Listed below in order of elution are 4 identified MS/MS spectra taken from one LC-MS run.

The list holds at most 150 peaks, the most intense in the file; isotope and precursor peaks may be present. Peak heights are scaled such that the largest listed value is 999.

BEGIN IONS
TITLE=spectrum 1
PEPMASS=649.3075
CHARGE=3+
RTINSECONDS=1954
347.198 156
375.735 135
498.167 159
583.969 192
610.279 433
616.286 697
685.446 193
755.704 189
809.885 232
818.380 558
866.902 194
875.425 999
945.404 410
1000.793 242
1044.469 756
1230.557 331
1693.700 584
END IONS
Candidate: VPNSGNFSVVC[+57.0215]HWDATR
Conf.: 0.90
Chemical formula: C84H124N26O26S
Explained intensity: 45%
What each peak is:
347.198,y3
616.286,y16+++
818.380,y14++
945.404,y7
1044.469,y8
1230.557,y10

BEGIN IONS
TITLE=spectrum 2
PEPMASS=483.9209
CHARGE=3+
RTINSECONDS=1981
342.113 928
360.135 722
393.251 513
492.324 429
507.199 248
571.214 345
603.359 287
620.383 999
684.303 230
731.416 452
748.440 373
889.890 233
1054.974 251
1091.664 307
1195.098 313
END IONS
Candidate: ETM[+15.9949]PNIQQVFVK
Conf.: 0.90
Chemical formula: C64H104N16O20S
Explained intensity: 55%
What each peak is:
393.251,y3
492.324,y4
571.214,b5-H2O
603.359,y5-NH3
620.383,y5
684.303,b6-H2O
731.416,y6-NH3
748.440,y6

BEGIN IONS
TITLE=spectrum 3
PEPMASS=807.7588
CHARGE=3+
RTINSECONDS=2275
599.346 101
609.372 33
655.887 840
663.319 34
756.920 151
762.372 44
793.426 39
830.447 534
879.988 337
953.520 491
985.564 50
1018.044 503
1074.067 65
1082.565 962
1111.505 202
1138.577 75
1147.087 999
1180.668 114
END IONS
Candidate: KEEEFVFSDIPERPVPSLFR
Conf.: 0.90
Chemical formula: C112H169N27O33
Explained intensity: 94%
What each peak is:
599.346,y10++
655.887,y11++
756.920,y13++
762.372,b6
830.447,y14++
879.988,y15++
953.520,y16++
1018.044,y17++
1082.565,y18++
1111.505,b9
1138.577,y19-NH3++
1147.087,y19++

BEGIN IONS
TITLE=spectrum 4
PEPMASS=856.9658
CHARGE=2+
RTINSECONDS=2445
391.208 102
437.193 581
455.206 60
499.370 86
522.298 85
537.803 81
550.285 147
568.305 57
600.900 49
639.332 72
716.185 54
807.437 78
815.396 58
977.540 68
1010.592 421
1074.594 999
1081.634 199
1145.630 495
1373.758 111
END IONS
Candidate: EPLDIAPGITLM[+15.9949]DALK
Conf.: 0.90
Chemical formula: C76H129N17O25S
Explained intensity: 73%
What each peak is:
455.206,b4
537.803,y10++
550.285,b5-H2O
568.305,b5
639.332,b6
807.437,y7
977.540,y9
1010.592,y10-CH4SO
1074.594,y10
1081.634,y11-CH4SO
1145.630,y11
1373.758,y13

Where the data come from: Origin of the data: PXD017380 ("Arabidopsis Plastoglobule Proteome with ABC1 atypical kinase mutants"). This sample is of Arabidopsis thaliana origin. Sample details: strain: Col-0; time: 2.5 weeks growth; medium: soil, 16 hour photoperiod. Digested with trypsin. The peptides were measured on Q Exactive.